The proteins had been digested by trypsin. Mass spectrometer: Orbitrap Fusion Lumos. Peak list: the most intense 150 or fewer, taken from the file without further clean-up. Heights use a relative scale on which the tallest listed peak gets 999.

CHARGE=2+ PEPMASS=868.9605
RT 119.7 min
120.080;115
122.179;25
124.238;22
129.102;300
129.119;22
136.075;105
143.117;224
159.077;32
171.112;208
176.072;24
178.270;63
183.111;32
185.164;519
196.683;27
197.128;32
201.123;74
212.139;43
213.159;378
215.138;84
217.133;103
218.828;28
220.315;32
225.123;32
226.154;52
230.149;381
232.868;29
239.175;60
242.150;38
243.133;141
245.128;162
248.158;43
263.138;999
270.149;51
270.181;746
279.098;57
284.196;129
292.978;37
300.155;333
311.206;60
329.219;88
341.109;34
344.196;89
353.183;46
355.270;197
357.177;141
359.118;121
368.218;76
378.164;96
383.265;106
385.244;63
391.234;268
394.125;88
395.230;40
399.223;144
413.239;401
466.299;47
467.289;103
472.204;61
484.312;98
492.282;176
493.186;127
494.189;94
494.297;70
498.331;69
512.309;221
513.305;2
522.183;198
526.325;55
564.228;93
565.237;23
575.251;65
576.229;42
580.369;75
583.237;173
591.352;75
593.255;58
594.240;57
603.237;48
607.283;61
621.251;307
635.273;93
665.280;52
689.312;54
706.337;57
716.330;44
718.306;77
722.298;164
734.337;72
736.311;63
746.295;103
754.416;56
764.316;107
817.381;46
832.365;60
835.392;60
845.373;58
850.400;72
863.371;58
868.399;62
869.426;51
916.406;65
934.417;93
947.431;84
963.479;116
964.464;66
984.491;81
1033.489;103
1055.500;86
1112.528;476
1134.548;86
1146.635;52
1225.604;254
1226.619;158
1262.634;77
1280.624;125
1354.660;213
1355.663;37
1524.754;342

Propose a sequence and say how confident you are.
VLGLELGADDYVTKPF, near certain

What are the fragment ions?
Imm-F: 120.080
Imm-Y: 136.075
a2: 185.164
b2: 213.159
internal LGA: 242.150
y2-H2O: 245.128
y2: 263.138
b3: 270.181
internal LGL: 284.196
internal GLE: 300.155
internal VTK-H2O: 311.206
internal VTK: 329.219
a4: 355.270
internal LGAD: 357.177
internal GADD: 359.118
internal DYV: 378.164
b4: 383.265
y3: 391.234
internal DDY: 394.125
internal LGLE: 413.239
a5: 484.312
y4: 492.282
b5-H2O: 494.297
b5: 512.309
y5: 591.352
y6: 754.416
y9: 1055.500
y10: 1112.528
y11: 1225.604
y12: 1354.660
y12 iso1: 1355.663
y14: 1524.754

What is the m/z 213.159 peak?
m/z 213.159, ion b2, the first 2 residues (VL), charge 1+.

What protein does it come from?
Transcriptional regulatory protein WalR (walR, Q9RDT5), residues 89 to 104 (other genes whose proteins hold it: 3).

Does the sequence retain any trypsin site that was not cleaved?
Missed cleavages: none.

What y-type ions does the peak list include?
y2, y3, y4, y5, y6, y9, y10, y11, y12 and y14.